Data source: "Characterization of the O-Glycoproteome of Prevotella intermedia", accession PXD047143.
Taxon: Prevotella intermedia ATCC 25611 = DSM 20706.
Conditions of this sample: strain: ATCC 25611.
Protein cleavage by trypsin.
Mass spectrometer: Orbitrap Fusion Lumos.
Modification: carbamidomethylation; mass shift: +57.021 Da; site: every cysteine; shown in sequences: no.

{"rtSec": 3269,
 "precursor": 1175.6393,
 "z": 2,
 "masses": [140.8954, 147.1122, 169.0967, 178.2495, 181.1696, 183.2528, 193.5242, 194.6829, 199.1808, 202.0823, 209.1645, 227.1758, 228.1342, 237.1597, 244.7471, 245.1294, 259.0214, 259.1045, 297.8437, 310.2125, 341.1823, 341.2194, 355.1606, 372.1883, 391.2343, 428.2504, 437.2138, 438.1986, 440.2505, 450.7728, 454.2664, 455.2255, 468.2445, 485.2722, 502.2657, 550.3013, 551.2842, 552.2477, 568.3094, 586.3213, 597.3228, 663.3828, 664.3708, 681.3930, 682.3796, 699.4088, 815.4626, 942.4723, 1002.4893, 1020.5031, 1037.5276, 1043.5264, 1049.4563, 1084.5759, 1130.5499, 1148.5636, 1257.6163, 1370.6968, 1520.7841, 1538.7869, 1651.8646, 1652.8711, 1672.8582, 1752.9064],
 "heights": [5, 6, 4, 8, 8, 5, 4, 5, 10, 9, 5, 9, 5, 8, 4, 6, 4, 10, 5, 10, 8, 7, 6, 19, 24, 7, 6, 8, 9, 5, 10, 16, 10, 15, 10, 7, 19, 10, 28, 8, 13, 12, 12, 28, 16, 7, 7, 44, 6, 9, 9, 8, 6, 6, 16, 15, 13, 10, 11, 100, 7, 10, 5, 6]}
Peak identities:
| m/z | ion |
|---|---|
| 147.1122 | y1 |
| 199.1808 | a2 |
| 202.0823 | internal-NS |
| 209.1645 | b2-H2O |
| 227.1758 | b2 |
| 228.1342 | internal-IN |
| 245.1294 | internal-PF |
| 259.1045 | internal-NSG |
| 310.2125 | internal-IPV |
| 341.2194 | b3 |
| 372.1883 | internal-INSG |
| 391.2343 | y3 |
| 428.2504 | b4 |
| 468.2445 | b5-NH3 |
| 485.2722 | b5 |
| 502.2657 | y4-NH3 |
| 552.2477 | internal-PYYQ |
| 597.3228 | internal-PVLQ[Deamidated]GT |
| 681.3930 | b7-H2O |
| 682.3796 | b7-NH3 |
| 699.4088 | b7 |
| 942.4723 | y7 |
| 1043.5264 | y8 |
| 1520.7841 | y13-H2O |
| 1538.7869 | y13 |
| 1651.8646 | y14 |
| 1652.8711 | y14 13C |
| 1752.9064 | y15 |
Plausible peptides:
1) IINSGLTIPVLQ[Deamidated]GTPYYQPFK [95%]
Molecular formula: C112H172N24O31 | Error: +0.9 ppm | Intensity explained: 57% | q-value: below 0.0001 | Organism: Prevotella intermedia | Observed mass: 2349.264 Da